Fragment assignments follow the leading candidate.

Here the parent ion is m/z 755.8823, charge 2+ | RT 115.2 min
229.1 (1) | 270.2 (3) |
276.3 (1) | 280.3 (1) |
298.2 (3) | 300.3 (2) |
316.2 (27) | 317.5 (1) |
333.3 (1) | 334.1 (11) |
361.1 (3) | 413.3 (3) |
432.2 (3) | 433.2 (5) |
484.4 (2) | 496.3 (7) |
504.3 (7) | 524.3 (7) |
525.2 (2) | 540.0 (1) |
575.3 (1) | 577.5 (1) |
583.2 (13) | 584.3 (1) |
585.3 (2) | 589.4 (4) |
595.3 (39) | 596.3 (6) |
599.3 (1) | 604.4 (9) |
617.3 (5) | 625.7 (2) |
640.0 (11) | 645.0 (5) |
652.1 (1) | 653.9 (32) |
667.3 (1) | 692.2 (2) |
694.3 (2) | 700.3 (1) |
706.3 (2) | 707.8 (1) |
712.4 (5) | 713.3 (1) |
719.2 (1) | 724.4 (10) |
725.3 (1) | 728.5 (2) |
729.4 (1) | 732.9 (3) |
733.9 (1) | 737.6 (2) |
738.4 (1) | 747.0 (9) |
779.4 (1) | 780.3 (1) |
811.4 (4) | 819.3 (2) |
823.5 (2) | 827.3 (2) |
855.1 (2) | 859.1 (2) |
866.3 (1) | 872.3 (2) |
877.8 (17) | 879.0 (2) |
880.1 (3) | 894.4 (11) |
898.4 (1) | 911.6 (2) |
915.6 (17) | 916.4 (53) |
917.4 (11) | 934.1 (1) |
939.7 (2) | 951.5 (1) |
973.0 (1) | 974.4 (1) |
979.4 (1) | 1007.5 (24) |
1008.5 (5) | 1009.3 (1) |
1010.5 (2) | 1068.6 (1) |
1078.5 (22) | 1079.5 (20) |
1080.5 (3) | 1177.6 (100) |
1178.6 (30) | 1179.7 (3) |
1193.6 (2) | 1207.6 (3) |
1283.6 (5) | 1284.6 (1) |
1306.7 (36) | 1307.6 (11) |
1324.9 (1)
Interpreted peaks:
334.1 y2
433.2 y3
504.3 y4
617.3 y5
819.3 y7
916.4 y8
1079.5 y9
1283.6 y11
706.3 y12(2+)
432.2 b4
595.3 b5
894.4 b8
1007.5 b9
1078.5 b10
1177.6 b11
1306.7 b12
653.9 b12(2+)
747.0 precursor-H2O(2+)
596.3 b5 iso1
917.4 y8 iso1
1008.5 b9 iso1
1080.5 y9 iso1
1178.6 b11 iso1
1284.6 y11 iso1
1307.6 b12 iso1
What it could be:
- VKGFYPSDIAVEW	0.99
Modifications: none
Formula: C73H103N15O20
Calculated mass: 1509.7504 Da
Explained intensity: 66%
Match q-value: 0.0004
Measured neutral mass: 1509.750 Da

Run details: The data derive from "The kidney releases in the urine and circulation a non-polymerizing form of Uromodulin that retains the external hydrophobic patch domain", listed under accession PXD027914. Sampled organism(s): Homo sapiens. Enzyme used for proteolysis: chymotrypsin. The technique used to fragment the peptides was CID. Expect fragment mass errors of up to 0.5 m/z.